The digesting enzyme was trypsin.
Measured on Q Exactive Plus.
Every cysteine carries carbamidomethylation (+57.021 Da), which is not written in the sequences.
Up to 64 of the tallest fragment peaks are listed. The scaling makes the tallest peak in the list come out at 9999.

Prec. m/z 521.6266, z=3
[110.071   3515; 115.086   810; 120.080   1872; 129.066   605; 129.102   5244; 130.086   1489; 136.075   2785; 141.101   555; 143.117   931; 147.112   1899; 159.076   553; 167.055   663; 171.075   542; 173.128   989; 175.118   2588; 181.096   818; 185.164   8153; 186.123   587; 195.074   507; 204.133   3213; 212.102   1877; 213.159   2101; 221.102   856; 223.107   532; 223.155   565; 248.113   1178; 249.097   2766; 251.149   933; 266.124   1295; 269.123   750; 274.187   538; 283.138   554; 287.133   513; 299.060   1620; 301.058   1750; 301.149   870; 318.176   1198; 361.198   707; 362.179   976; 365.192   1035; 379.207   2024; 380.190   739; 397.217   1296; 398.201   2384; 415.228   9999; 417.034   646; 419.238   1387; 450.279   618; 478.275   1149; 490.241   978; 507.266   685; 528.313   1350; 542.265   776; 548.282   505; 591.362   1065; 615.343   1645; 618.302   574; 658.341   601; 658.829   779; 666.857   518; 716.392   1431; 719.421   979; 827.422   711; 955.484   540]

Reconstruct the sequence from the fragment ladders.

The precursor appears at m/z 521.6266 with charge 3+; its neutral mass is 1561.858 Da.

y ladder, starting at 19.018 for water plus a proton, read from the C-terminus:
y1 147.112: +128.094 = K
y2 204.133: +57.021 = G
y3 318.176: +114.043 = N
y4 415.228: +97.052 = P
y5 528.313: +113.085 = L/I
y6 615.343: +87.030 = S
y7 716.392: +101.049 = T
The last y ion falls 846.47 short of MH+, which corresponds to a gap, left open

The b ions, taken from the N-terminus, build up from a proton (1.007):
b2 213.159: +212.152 = a gap consistent with L/I + V
b4 478.275: +265.116 = a gap consistent with H + Q
b5 591.362: +113.087 = L/I
b6 719.421: +128.059 = Q

Across the two ladders, b 719.421 to the complement of y 716.392: 128.06 = Q

These singly charged ions give only part of the sequence: {212.152}{265.116}LQQTSLPNGK. I and L are not distinguished.

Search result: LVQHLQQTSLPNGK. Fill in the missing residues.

LV accounts for the 212.152 gap (calc. 212.152).
QH accounts for the 265.116 gap (calc. 265.117).
The whole peptide comes to 1561.858 Da, against 1561.858 measured.

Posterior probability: 0.99
Annotated peaks:
| m/z | ion |
|---|---|
| 110.071 | H immonium |
| 129.102 | y1-H2O |
| 130.086 | y1-NH3 |
| 147.112 | y1 |
| 185.164 | a2 |
| 186.123 | y2-H2O |
| 204.133 | y2 |
| 212.102 | PN internal |
| 213.159 | b2 |
| 223.155 | HL-CO internal |
| 251.149 | HL internal |
| 266.124 | QH internal |
| 269.123 | PNG internal |
| 301.149 | y3-NH3 |
| 318.176 | y3 |
| 365.192 | VQH internal |
| 379.207 | QHL internal |
| 397.217 | y4-H2O |
| 398.201 | y4-NH3 |
| 415.228 | y4 |
| 450.279 | a4 |
| 478.275 | b4 |
| 507.266 | QHLQ internal |
| 528.313 | y5 |
| 591.362 | b5 |
| 615.343 | y6 |
| 666.857 | y12-H2O^2 |
| 716.392 | y7 |
| 719.421 | b6 |
| 827.422 | y8-NH3 |
| 955.484 | y9-NH3 |